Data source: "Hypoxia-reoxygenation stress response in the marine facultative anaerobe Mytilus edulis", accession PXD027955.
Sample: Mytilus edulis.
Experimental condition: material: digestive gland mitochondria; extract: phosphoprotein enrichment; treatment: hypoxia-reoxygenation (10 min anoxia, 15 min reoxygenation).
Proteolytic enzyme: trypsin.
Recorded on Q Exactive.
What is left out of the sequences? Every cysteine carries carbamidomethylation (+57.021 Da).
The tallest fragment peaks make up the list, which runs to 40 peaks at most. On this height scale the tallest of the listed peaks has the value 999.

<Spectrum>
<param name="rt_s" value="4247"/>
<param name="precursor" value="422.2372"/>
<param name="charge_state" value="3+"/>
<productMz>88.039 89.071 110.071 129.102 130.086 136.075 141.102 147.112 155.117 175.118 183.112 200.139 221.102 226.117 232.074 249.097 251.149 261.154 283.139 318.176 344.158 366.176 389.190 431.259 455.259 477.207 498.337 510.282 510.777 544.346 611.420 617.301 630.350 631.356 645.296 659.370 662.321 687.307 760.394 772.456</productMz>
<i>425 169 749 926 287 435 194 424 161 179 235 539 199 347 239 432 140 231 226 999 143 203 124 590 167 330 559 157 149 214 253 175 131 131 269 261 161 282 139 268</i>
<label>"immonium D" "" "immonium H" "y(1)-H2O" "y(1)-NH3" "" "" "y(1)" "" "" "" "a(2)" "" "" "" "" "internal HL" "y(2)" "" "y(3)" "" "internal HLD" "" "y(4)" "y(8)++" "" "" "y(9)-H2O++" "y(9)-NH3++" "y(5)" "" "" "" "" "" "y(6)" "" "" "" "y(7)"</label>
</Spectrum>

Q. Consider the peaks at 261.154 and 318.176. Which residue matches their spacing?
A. The residue mass of glycine (G) is 57.021, which matches the gap of 57.022.

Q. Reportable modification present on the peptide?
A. No modification to report.

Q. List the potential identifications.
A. NLQHLDLLGNK, 99%

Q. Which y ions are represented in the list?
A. y1, y2, y3, y4, y5, y6, y7 and y8.

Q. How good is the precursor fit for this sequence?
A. m/z calculated: 422.2385. Resulting error: -3.0 ppm.

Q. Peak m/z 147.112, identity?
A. Ion y(1) is the peak at m/z 147.112: the last residue (K), charge 1+.

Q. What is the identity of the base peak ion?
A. Assignment for m/z 318.176: y(3), i.e. the last 3 residues (GNK), charge 1+.